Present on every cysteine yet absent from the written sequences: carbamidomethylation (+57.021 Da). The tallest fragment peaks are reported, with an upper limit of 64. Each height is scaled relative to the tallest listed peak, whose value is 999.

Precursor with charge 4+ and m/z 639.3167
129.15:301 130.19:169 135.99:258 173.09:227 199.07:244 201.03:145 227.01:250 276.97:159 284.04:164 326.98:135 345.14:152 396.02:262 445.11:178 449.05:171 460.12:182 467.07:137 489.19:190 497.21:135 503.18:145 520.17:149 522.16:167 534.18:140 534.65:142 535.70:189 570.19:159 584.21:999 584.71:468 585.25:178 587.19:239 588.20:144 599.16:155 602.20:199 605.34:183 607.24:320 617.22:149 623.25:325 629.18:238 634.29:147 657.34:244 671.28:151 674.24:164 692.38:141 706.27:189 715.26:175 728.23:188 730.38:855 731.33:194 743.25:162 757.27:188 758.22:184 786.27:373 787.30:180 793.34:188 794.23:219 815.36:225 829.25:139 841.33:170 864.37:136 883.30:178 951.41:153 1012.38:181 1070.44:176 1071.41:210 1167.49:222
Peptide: HLGWEYPEFEVPPDALSHFRK
Probability: 99%
Modified residues: none | Chemical formula: C121H168N30O32 | Mass error: -2.5 ppm | Explained intensity: 31% | Bonds covered: 8 of 20 | Observed mass: 2553.238 Da
Ions assigned:
y(1)-H2O+ 129.15
imm Y 135.99
y(9)++ 535.70
y(4)-NH3+ 570.19
y(10)++ 584.21
y(4)+ 587.19
b(5)+ 623.25
y(5)-NH3+ 657.34
y(5)+ 674.24
b(12)++ 743.25
b(6)+ 786.27
y(7)-NH3+ 841.33
b(7)+ 883.30
b(8)+ 1012.38
y(9)+ 1070.44
y(10)+ 1167.49

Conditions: Species of origin: Trichodesmium erythraeum IMS101. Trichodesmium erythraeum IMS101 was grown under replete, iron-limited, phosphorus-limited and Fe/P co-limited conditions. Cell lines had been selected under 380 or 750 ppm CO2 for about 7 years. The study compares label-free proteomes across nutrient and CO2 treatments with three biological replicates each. Experimental condition: strain: IMS101. The proteins were cleaved with trypsin. Spectra were acquired on Orbitrap Fusion. Fragment masses are of low resolution, good to about 0.5 m/z.